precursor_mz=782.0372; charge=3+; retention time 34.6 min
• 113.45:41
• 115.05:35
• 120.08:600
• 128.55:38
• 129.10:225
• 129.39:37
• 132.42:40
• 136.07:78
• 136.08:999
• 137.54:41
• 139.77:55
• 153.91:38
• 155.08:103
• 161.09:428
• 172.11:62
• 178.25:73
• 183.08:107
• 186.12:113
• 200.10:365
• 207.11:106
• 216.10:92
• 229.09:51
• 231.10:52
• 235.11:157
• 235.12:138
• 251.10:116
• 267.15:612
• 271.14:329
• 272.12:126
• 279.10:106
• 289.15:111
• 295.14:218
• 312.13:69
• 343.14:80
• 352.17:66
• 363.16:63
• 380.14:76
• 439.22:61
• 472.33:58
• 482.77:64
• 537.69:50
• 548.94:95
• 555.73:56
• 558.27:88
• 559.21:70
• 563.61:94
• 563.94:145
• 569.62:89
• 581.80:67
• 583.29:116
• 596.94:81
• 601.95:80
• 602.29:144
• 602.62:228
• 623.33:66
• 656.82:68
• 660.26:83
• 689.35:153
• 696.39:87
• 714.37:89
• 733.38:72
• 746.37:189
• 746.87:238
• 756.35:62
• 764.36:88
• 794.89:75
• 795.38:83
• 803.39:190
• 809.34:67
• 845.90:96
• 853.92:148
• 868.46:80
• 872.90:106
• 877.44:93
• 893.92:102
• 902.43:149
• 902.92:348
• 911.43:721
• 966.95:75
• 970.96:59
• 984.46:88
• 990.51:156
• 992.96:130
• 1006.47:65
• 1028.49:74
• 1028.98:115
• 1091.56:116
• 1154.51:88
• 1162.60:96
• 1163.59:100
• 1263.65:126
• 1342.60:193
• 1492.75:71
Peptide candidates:
1. FFGKPHYLTATGGNNTDYAQAA | 99%
PTMs: none; Monoisotopic mass: 2343.0920 Da; Explained intensity: 67%; Bond coverage: 16 of 21; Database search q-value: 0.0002; Protein match: Uncharacterized protein (CTI18_03575, A0A2G8IAC2); Species: Prevotella intermedia; Precursor neutral mass: 2343.090 Da; Order not fixed by the main ion series: K4-H6
Ion assignments:
161.09,y2 +AA
289.15,y3 +Q
295.14,b2 +FF
352.17,b3 +G
714.37,b6 +KPH
877.44,b7 +Y
439.22,b7^2
990.51,b8 +L
1091.56,b9 +T
1162.60,b10 +A
581.80,b10^2
1263.65,b11 +T
689.35,b13^2 +GG
746.37,b14^2 +N
803.39,b15^2 +N
853.92,b16^2 +T
911.43,b17^2 +D
992.96,b18^2 +Y
1028.49,b19^2 +A
271.14,y3-H2O
272.12,y3-NH3
623.33,b11-H2O^2
794.89,b15-NH3^2
902.43,b17-H2O^2
902.92,b17-NH3^2
984.46,b18-NH3^2
267.15,a2
115.05,GG internal
172.11,AQ-CO internal
186.12,GK internal
200.10,AQ internal
207.11,YA-CO internal
216.10,NT internal
229.09,NN internal
235.11,YA internal
235.12,PH internal
251.10,DY-CO internal
279.10,DY internal
343.14,GGNN internal
363.16,YAQ internal
380.14,TDY internal
120.08,F immonium
136.08,Y immonium
746.87,b14^2 M+1
795.38,b15-NH3^2 M+1

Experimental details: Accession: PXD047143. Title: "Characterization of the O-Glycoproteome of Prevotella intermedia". Sample species: Prevotella intermedia ATCC 25611 = DSM 20706. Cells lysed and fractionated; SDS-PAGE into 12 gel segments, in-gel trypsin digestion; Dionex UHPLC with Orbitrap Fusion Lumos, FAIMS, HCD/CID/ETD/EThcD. Conditions of this sample: strain: ATCC 25611. Digest: trypsin. Instrument used: Orbitrap Fusion Lumos.